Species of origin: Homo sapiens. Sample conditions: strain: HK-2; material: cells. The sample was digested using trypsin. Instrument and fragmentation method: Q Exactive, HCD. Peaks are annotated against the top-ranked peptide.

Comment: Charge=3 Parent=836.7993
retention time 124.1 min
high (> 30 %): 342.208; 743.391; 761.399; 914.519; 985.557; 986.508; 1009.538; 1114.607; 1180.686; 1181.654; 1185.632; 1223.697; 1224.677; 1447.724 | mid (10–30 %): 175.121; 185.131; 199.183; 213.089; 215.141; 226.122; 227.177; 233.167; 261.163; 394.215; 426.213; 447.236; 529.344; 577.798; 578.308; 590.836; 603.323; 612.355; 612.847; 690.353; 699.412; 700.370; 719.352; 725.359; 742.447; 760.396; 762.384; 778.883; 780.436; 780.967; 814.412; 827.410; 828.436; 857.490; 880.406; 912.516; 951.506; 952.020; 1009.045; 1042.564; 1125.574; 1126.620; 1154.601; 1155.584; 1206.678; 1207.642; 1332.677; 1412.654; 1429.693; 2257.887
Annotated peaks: y6 = 699.412 | y8 = 912.516 | y10 = 1126.620 | y11 = 1223.697 | y11++ = 612.355 | b6 = 603.323 | b7 = 690.353 | b8 = 761.399 | b10 = 986.508 | y11-NH3 = 1206.678 | b8-H2O = 743.391 | b12-H2O = 1154.601 | b12-NH3 = 1155.584
Peptide candidates:
1. TPSFGISAPQVSIPDVNVNLKGPK(+43.01) (40%)
2. none of these (60%)
Neutral mass: 2507.376 Da